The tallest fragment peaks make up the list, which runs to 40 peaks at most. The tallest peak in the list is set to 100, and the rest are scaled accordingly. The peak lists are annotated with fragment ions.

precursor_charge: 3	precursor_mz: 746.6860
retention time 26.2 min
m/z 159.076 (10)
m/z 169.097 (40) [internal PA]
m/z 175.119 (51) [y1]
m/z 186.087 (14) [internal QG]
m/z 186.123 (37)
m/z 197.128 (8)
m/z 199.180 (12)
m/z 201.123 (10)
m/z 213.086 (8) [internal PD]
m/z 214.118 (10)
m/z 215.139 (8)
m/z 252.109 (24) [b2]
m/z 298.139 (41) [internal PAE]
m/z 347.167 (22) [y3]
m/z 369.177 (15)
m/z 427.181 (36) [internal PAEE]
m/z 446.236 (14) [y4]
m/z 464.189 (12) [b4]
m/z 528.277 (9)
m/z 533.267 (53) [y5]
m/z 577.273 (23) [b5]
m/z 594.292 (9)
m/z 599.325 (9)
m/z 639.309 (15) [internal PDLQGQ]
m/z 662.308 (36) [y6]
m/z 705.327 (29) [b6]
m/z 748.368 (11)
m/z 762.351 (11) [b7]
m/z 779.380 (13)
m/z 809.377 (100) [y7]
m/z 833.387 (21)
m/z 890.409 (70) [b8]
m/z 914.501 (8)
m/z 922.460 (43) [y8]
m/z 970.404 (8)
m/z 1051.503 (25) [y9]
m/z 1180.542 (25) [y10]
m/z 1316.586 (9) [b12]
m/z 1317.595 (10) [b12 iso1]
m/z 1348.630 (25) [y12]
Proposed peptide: [Carbamidomethyl]-GHPDLQGQPAEEIFESVGDR [45%]; else GH[Carbamidomethyl]PDLQGQPAEEIFESVGDR [30%]
Precursor neutral mass: 2237.036 Da

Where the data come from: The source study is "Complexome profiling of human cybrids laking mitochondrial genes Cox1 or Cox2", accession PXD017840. Sample: Homo sapiens. Experimental condition: run type: fraction series; strain: 143B osteosarcoma-derived cybrid; genotype: lacking mitochondrial MT-CO2 (Cox2); extract: blue-native gel slice, in-gel tryptic digest; fraction: 30. The protease used was trypsin. Instrument and fragmentation method: Q Exactive, HCD.